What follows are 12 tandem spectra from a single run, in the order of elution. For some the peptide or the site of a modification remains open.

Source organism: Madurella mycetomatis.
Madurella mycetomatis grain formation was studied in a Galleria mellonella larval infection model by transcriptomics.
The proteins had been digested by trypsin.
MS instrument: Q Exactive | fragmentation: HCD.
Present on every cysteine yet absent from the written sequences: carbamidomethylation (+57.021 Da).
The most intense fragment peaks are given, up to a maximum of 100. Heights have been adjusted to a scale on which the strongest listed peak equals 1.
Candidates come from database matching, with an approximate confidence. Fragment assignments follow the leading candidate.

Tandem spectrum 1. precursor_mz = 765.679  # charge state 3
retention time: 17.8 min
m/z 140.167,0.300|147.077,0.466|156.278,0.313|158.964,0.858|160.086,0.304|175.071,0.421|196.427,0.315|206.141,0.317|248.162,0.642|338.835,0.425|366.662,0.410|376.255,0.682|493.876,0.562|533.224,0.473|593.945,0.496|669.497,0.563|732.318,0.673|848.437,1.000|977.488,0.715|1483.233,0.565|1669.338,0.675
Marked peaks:
147.08 → a2
175.07 → b2
248.16 → y2
366.66 → b7^2+
376.26 → y3
533.22 → b5
732.32 → b7
848.44 → y7
977.49 → y8
Proposed sequence: SSDKDAQSEQNQEEDVEKTK - good
Species: Madurella mycetomatis
Precursor neutral mass: 2294.015 Da
Order taken from the database: D3-D5, A6-Q7, S8-Q12, E14-E17, T19-K20

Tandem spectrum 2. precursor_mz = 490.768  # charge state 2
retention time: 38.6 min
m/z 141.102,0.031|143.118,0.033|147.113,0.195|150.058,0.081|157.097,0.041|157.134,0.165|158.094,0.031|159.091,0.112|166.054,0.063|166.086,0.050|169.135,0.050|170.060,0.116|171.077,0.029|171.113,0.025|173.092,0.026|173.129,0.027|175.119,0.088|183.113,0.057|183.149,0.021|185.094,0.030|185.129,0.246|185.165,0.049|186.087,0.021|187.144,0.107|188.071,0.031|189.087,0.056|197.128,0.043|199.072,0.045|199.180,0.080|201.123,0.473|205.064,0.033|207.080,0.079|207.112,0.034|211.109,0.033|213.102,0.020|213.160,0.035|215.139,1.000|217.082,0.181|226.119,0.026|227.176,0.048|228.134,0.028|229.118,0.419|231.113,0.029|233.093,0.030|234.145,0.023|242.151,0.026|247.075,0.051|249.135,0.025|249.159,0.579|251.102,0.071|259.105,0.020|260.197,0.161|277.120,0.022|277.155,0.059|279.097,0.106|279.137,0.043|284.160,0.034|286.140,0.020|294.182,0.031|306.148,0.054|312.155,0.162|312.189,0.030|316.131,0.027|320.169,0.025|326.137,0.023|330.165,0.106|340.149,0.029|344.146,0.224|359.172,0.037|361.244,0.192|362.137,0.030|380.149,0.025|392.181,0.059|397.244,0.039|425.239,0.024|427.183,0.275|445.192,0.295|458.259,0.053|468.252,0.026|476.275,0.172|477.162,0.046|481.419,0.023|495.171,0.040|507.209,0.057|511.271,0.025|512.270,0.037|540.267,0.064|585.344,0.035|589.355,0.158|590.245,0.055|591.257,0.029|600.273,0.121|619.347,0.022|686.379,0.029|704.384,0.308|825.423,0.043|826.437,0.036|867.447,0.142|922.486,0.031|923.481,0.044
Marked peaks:
147.11 → y1
249.16 → a2
260.20 → y2
277.16 → b2
312.16 → internal IDT-18
330.17 → internal IDT
344.15 → internal DID
361.24 → y3
392.18 → b3
445.19 → internal DIDT
458.26 → y4-18
476.28 → y4
507.21 → internal YDID
589.36 → y5
686.38 → y6-18
704.38 → y6
867.45 → y7
Proposed sequence: LYDIDTIK - firm
Species: Madurella mycetomatis
Precursor neutral mass: 979.521 Da
Order taken from the database: none

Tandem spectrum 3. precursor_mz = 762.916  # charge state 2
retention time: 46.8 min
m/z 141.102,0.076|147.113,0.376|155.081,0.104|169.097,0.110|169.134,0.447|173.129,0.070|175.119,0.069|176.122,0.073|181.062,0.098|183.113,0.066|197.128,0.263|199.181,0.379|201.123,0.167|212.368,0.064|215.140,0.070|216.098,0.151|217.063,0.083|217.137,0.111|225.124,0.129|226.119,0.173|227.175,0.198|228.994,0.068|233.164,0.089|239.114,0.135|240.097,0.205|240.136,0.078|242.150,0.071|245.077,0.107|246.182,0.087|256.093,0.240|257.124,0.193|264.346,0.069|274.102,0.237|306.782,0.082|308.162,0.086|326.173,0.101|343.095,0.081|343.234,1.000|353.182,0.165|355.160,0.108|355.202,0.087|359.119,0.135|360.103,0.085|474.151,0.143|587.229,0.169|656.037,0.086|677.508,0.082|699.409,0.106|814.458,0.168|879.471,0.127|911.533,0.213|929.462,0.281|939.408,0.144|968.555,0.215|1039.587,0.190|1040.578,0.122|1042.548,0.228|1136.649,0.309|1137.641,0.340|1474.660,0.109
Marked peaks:
147.11 → y1
199.18 → a2
227.18 → b2
246.18 → y2
343.23 → y3
359.12 → internal DEN
360.10 → internal DDE
474.15 → internal DDEN
699.41 → y6
929.46 → y8
1042.55 → y9
Proposed sequence: LLQQLDDENIPVK - firm
Species: Madurella mycetomatis
Precursor neutral mass: 1523.817 Da
Order taken from the database: E8-I10

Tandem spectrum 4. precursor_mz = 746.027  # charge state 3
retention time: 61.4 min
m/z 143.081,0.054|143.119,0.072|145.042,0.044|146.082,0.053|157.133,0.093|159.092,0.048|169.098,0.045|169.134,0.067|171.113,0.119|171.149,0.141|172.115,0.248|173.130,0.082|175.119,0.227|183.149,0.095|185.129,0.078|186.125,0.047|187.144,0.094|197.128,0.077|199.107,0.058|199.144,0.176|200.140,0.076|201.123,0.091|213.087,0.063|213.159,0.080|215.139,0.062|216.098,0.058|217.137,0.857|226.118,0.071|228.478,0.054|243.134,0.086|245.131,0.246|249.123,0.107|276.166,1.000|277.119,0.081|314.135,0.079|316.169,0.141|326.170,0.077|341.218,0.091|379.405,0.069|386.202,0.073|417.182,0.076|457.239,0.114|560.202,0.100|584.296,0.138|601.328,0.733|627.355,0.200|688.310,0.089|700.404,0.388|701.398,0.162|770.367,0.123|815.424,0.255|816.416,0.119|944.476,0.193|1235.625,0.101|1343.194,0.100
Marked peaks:
143.08 → internal AA
157.13 → internal IA-28
169.13 → internal VP-28
171.11 → internal PT-28
175.12 → y1
185.13 → internal IA
197.13 → internal VP
199.11 → internal PT
200.14 → internal AK
213.09 → internal DP
217.14 → a2
245.13 → b2
249.12 → internal FE-28
276.17 → y2
277.12 → internal FE
314.14 → internal DPT
316.17 → b3
326.17 → internal PLD
386.20 → internal AAKD
601.33 → y5
700.40 → y6
815.42 → y7
944.48 → y8
Proposed sequence: MIAAAKDPTDMFEDVPLDTR - good
Species: Madurella mycetomatis
Precursor neutral mass: 2235.059 Da
Order taken from the database: M1-I2, A4-F12, P16-D18

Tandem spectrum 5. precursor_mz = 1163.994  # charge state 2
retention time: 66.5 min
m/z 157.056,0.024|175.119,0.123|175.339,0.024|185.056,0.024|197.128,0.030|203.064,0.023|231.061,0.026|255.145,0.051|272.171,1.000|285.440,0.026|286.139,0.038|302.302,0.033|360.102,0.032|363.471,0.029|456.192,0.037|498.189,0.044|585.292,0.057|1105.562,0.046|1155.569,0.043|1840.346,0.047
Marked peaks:
175.12 → y1
185.06 → internal SD-18
203.06 → internal SD
231.06 → internal DD
255.15 → y2-17
272.17 → y2
286.14 → b3
360.10 → internal DDE
498.19 → b5-18
585.29 → y5
Proposed sequence: LGDDDEELEFTSDEFPTDPR - tentative
Precursor neutral mass: 2325.973 Da

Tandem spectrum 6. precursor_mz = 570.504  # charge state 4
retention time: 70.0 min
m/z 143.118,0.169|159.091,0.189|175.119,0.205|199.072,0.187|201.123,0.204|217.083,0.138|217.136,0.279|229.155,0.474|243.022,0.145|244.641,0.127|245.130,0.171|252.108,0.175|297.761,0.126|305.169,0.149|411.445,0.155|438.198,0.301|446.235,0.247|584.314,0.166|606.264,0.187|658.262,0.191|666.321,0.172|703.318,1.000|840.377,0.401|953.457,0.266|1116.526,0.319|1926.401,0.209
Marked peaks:
175.12 → y1
217.08 → a2
217.14 → internal MI-28
245.13 → internal MI
252.11 → internal NH
446.24 → y4
606.26 → y5
703.32 → y6
840.38 → y7
953.46 → y8
1116.53 → y9
Proposed sequence: EDMIEFFNHYIHPCSPSR - good
Precursor neutral mass: 2277.987 Da
Order taken from the database: E1-H9, S15-S17

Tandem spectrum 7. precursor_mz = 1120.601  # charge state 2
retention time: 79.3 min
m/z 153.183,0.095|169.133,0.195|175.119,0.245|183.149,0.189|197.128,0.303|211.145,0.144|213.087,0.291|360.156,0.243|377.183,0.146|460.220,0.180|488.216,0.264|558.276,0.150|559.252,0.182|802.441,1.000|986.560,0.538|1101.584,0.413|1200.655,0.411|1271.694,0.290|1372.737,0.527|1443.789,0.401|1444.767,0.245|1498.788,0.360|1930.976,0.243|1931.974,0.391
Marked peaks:
169.13 → a2
175.12 → y1
183.15 → internal PI-28
197.13 → b2
211.15 → internal PI
213.09 → internal PD
360.16 → internal PDF
488.22 → internal PDFQ
559.25 → internal PDFQA
802.44 → y8
986.56 → y10
1101.58 → y11
1200.66 → y12
1271.69 → y13
1372.74 → y14
1443.79 → y15
1930.98 → y19
1931.97 → y19 13C
Proposed sequence: VPIPDFQATAVDAIPSIASTAR - good
Species: Madurella mycetomatis
Precursor neutral mass: 2239.187 Da
Order taken from the database: V1-P2, P4-Q7, A13-I14, P15-A21

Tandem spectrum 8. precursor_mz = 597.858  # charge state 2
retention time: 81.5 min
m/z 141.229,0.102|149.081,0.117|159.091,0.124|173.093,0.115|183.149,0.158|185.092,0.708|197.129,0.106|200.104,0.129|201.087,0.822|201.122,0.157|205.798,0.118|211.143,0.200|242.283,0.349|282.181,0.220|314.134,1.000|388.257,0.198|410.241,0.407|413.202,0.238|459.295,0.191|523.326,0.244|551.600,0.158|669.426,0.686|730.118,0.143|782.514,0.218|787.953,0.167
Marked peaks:
173.09 → internal AE-28
183.15 → internal LP-28
185.09 → b2
200.10 → internal AQ
201.09 → internal AE
211.14 → internal LP
282.18 → internal PLA
314.13 → b3
388.26 → y3
410.24 → internal PLAQ
413.20 → b4
459.30 → y4
523.33 → internal PLAQL
669.43 → y6
782.51 → y7
Proposed sequence: (+42.01)-AAEVLPLAQLK - firm
Species: Madurella mycetomatis
Precursor neutral mass: 1193.701 Da
Order taken from the database: A1-A2, P6-L7, Q9-K11

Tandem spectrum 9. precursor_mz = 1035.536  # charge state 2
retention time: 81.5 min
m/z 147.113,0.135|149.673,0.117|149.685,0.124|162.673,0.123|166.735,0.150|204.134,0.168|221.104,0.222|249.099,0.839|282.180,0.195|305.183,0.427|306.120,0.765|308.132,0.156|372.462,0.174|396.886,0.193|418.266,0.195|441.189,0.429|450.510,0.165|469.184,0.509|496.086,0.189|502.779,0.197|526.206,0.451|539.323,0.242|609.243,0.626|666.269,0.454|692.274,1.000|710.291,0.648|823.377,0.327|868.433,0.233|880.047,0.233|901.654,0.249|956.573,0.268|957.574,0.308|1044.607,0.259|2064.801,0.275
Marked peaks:
147.11 → y1
204.13 → y2
221.10 → a2
249.10 → b2
282.18 → internal PLA
305.18 → y3
306.12 → b3
418.27 → y4
441.19 → a4
469.18 → b4
526.21 → b5
539.32 → internal PLASGL
609.24 → b6-18
710.29 → b7-18
823.38 → b8-18
956.57 → y10
957.57 → y10 13C
Proposed sequence: (-17.03)-QHGYGTTIWSPLASGLLTGK - good
Species: Madurella mycetomatis
Precursor neutral mass: 2069.057 Da
Order taken from the database: Q1-H2, T6-S10, P11-L16

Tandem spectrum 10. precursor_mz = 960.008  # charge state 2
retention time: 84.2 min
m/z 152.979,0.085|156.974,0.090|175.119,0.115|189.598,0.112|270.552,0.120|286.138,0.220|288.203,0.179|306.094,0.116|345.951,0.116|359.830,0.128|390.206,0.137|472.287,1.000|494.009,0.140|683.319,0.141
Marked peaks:
175.12 → y1
286.14 → b3
288.20 → y2
472.29 → y4
Proposed sequence: GDIFKDLLSETIDPSIR - good
Species: Madurella mycetomatis
Precursor neutral mass: 1918.001 Da
Order taken from the database: G1-I3, F4-D13, P14-S15

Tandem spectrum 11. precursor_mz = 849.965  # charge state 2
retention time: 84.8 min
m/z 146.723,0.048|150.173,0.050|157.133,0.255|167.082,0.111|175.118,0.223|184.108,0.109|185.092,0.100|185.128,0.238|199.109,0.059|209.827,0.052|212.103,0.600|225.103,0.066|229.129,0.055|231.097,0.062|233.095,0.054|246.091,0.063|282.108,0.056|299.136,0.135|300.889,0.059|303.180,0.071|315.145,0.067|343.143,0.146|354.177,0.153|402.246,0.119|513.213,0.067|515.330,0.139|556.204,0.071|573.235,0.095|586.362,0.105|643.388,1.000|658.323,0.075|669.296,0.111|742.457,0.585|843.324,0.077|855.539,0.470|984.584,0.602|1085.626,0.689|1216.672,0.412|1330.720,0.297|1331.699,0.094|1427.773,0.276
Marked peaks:
157.13 → a2
167.08 → internal SP-18
175.12 → y1
184.11 → internal PN-28
185.09 → internal SP
185.13 → b2
212.10 → internal PN
229.13 → y2-17
231.10 → internal TE
233.10 → internal MT
246.09 → internal NM
299.14 → internal SPN
303.18 → y3
343.14 → internal PNM
402.25 → y4
515.33 → y5
573.24 → internal PNMTE
586.36 → y6
643.39 → y7
742.46 → y8
855.54 → y9
984.58 → y10
1085.63 → y11
1216.67 → y12
1330.72 → y13
1427.77 → y14
Proposed sequence: AISPNMTELVGALVGAR - firm
Species: Madurella mycetomatis
Precursor neutral mass: 1697.915 Da
Order taken from the database: A1-I2, G15-A16

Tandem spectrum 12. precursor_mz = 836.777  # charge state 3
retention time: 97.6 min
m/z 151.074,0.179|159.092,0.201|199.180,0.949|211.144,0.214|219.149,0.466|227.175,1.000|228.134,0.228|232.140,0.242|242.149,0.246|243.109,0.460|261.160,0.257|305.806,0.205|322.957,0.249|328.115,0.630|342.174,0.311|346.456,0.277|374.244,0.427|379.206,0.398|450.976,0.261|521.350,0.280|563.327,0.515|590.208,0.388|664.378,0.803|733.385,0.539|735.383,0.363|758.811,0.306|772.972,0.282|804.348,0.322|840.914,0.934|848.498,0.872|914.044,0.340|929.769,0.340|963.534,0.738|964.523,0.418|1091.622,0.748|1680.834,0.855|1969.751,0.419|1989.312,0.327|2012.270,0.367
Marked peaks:
199.18 → a2
211.14 → internal LP
227.18 → b2
228.13 → internal VQ
232.14 → y2
243.11 → internal QN
261.16 → internal LF
328.12 → internal PDD
342.17 → internal VQN
374.24 → b3
379.21 → y3
563.33 → y5
590.21 → internal PDDFD
664.38 → y6
840.91 → y15^2+
848.50 → y8
963.53 → y9
1091.62 → y10
1680.83 → y15
Proposed sequence: ILFVQNLPDDFDKDALTAIFGR - good
Species: Madurella mycetomatis
Precursor neutral mass: 2507.309 Da
Order taken from the database: V4-L7, P8-D12, A15-L16, A18-I19, G21-R22